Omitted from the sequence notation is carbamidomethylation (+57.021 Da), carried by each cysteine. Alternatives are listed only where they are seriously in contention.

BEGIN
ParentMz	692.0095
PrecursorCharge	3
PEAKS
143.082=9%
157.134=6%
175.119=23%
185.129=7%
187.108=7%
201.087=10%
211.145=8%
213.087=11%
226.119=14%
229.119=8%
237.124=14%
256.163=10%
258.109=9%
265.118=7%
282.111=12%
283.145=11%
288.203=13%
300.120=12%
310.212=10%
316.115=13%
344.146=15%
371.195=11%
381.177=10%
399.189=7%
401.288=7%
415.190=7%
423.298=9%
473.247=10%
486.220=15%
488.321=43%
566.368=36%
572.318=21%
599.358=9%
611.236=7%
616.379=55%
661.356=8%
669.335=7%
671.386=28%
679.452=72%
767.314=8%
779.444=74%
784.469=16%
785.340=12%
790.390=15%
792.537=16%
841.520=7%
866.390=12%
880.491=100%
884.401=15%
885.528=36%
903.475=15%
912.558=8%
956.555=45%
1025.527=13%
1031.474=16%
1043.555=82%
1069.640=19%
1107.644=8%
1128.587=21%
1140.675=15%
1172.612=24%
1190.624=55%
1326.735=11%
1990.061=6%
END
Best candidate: AALDDPDSVFYTYQSLIR, 0.99
Modified residues: none
Molecular formula: C94H140N22O31
Share of listed intensity explained: 56%
Bonds covered: 14 of 17
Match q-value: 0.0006
Interpreted peaks:
* 143.082 = b2
* 157.134 = internal AL-CO
* 175.119 = y1
* 185.129 = internal AL
* 187.108 = internal SV
* 213.087 = internal DP
* 229.119 = internal LD
* 237.124 = internal YT-CO
* 256.163 = b3
* 265.118 = internal YT
* 282.111 = internal PDS-H2O
* 288.203 = y2
* 300.120 = internal PDS
* 344.146 = internal LDD
* 371.195 = b4
* 399.189 = internal PDSV
* 401.288 = y3
* 486.220 = b5
* 488.321 = y4
* 599.358 = y5-NH3
* 616.379 = y5
* 779.444 = y6
* 785.340 = b8
* 866.390 = b9-H2O
* 880.491 = y7
* 884.401 = b9
* 1031.474 = b10
* 1043.555 = y8
* 1172.612 = y9-H2O
* 1190.624 = y9

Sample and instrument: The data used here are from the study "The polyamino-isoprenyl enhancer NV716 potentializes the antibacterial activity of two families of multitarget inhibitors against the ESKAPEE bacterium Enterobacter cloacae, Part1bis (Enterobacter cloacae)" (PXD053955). Organism of origin: Enterobacter cloacae. Sample details: strain: ATCC 23355; material: cell lysate; extract: streptavidin enrichment of click-labelled proteins. Enzymatic digestion was performed using trypsin. The instrument was Q Exactive Plus. Fragment m/z values are singly charged equivalents where a charge could be assigned, and as recorded otherwise.